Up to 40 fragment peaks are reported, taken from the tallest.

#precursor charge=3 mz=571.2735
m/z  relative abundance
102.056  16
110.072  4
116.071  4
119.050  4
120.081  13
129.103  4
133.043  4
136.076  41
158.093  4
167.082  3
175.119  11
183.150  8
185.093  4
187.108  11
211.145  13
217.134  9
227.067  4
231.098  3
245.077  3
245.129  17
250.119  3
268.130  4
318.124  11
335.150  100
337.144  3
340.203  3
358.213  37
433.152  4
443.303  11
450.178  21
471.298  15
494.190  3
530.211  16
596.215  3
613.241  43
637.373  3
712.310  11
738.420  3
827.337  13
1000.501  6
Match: LPFLPSTEDVYDC(+57.02)R (0.99)
Modifications: carbamidomethylation on C13
Chemical formula: C76H114N18O25S
Monoisotopic mass: 1710.7923 Da
Precursor error: +3.7 ppm
Backbone bonds with an ion: 9 of 13
Taxon: Homo sapiens
Measured neutral mass: 1710.799 Da
Peaks accounted for:
m/z 102.056: Imm-E
m/z 120.081: Imm-F
m/z 133.043: Imm-C(cam)
m/z 136.076: Imm-Y
m/z 158.093: y1-17
m/z 167.082: int. PS-18
m/z 175.119: y1
m/z 183.150: a2
m/z 185.093: int. PS
m/z 211.145: b2
m/z 217.134: int. PF-28
m/z 227.067: int. ED-18
m/z 231.098: int. TE
m/z 245.077: int. ED
m/z 245.129: int. PF
m/z 318.124: y2-17
m/z 335.150: y2
m/z 340.203: b3-18
m/z 358.213: b3
m/z 433.152: y3-17
m/z 443.303: a4
m/z 450.178: y3
m/z 471.298: b4
m/z 530.211: int. PSTED
m/z 596.215: y4-17
m/z 613.241: y4
m/z 637.373: b6-18
m/z 712.310: y5
m/z 738.420: b7-18
m/z 827.337: y6
m/z 1000.501: b9

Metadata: Origin (species): Homo sapiens. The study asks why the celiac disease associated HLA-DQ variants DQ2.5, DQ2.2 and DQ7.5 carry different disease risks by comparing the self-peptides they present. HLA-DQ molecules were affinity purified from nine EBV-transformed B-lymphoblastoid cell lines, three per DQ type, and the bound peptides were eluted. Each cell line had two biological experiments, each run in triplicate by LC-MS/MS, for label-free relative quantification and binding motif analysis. Sample conditions: strain: EBV-transformed B-lymphoblastoid cell line; material: cells; medium: RPMI with 10% fetal calf serum; extract: HLA-DQ bound peptides, anti-DQ affinity purification and acid elution; method: nano-LC C18, Q Exactive data-dependent acquisition, positive mode. Fragmentation was carried out by HCD.